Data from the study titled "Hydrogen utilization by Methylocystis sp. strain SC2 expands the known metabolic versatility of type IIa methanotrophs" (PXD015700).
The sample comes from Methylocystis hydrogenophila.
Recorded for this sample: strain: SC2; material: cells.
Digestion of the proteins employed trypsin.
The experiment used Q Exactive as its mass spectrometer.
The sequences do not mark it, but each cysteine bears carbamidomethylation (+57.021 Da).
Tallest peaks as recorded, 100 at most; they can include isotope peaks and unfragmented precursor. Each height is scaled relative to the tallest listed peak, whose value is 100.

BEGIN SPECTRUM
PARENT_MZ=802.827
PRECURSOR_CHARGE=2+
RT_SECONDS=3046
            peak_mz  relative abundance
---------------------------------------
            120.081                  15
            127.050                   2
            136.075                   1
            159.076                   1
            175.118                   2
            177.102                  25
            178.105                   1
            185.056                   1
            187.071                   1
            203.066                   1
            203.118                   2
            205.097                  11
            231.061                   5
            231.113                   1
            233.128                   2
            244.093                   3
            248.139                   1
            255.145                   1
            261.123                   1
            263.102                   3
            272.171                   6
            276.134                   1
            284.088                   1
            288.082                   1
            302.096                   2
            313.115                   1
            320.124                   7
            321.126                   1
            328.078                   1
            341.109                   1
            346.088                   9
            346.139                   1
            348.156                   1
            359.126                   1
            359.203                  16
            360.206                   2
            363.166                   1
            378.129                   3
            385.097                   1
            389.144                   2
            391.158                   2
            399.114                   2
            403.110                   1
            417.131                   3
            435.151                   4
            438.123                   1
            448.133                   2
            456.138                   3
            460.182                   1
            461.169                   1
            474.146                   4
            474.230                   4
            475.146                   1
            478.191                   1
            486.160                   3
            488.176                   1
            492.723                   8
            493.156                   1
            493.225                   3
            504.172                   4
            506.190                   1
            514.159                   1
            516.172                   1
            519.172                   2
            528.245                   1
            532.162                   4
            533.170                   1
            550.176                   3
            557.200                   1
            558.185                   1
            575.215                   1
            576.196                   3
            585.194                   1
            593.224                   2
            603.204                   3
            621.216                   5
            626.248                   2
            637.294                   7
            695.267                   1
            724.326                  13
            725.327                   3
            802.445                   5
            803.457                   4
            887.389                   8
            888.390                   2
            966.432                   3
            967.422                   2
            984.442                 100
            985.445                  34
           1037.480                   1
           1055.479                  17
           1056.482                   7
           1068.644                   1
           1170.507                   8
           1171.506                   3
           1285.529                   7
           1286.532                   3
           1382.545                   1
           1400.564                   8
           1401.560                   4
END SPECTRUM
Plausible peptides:
  GFDDDAPYSYDSPR [99%]
Modifications: none
Elemental formula: C70H93N17O27
Matched intensity: 85%
Bonds covered: 12 of 13
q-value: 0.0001
From protein: Cold shock domain-containing protein (EHO51_06875, A0A3G8M434)
Position in protein: 14-27
Measured neutral mass: 1603.639 Da
Residues whose order the peaks leave open: G1-F2
Peak identities: 175.118 [y1]; 272.171 [y2]; 359.203 [y3]; 474.230 [y4]; 637.294 [y5]; 724.326 [y6]; 887.389 [y7]; 984.442 [y8]; 492.723 [y8(2+)]; 1055.479 [y9]; 528.245 [y9(2+)]; 1170.507 [y10]; 1285.529 [y11]; 1400.564 [y12]; 205.097 [b2]; 320.124 [b3]; 435.151 [b4]; 550.176 [b5]; 621.216 [b6]; 255.145 [y2-NH3]; 966.432 [y8-H2O]; 967.422 [y8-NH3]; 1382.545 [y12-H2O]; 532.162 [b5-H2O]; 603.204 [b6-H2O]; 177.102 [a2]; 593.224 [a6]; 159.076 [DA-CO internal]; 185.056 [DS-H2O internal]; 187.071 [DA internal]; 203.066 [DS internal]; 231.061 [DD internal]; 233.128 [PY-CO internal]; 261.123 [PY internal]; 263.102 [FD internal]; 302.096 [DDA internal]; 346.088 [DDD internal]; 348.156 [PYS internal]; 378.129 [FDD internal]; 493.156 [FDDD internal]; 626.248 [PYSYD internal]; 120.081 [imm F]; 136.075 [imm Y]; 178.105 [a2 M+1]; 321.126 [b3 M+1]; 360.206 [y3 M+1]; 493.225 [y8(2+) M+1]; 533.170 [b5-H2O M+1]; 725.327 [y6 M+1]; 888.390 [y7 M+1]; 985.445 [y8 M+1]; 1056.482 [y9 M+1]; 1171.506 [y10 M+1]; 1286.532 [y11 M+1]; 1401.560 [y12 M+1]